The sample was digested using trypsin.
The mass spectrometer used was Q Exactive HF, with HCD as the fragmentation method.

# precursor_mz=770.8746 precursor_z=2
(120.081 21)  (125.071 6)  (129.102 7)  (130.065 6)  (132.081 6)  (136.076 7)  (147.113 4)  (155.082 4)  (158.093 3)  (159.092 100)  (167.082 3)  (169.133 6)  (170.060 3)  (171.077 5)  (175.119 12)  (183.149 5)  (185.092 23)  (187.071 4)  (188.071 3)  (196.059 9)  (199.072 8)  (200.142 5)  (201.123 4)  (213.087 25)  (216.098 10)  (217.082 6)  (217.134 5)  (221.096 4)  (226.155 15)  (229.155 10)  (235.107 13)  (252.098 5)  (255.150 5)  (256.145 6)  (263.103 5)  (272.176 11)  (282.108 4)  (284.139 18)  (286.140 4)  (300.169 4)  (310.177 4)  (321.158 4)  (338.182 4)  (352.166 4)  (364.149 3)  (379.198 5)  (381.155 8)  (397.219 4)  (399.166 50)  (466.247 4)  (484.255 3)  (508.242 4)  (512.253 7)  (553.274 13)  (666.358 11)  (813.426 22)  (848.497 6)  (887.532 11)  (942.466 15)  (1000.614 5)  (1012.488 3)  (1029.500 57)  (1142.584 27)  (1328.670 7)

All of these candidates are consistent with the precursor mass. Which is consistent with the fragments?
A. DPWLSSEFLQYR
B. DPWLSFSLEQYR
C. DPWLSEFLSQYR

Option C, DPWLSEFLSQYR.

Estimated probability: 0.99
Annotated peaks: imm F = 120.08 | imm Y = 136.08 | y(1)-NH3 = 158.09 | imm W = 159.09 | y(1) = 175.12 | a(2) = 185.09 | internal SE-H2O = 199.07 | internal LS = 201.12 | b(2) = 213.09 | internal SQ = 216.10 | internal SE = 217.08 | internal PW-CO = 256.15 | internal WL-CO = 272.18 | internal PW = 284.14 | internal WL = 300.17 | y(2)-NH3 = 321.16 | y(2) = 338.18 | internal SEF = 364.15 | b(3)-H2O = 381.16 | b(3) = 399.17 | a(4) = 484.26 | b(4) = 512.25 | y(4) = 553.27 | y(5) = 666.36 | y(6) = 813.43 | y(7) = 942.47 | y(8) = 1029.50 | y(9) = 1142.58 | y(10) = 1328.67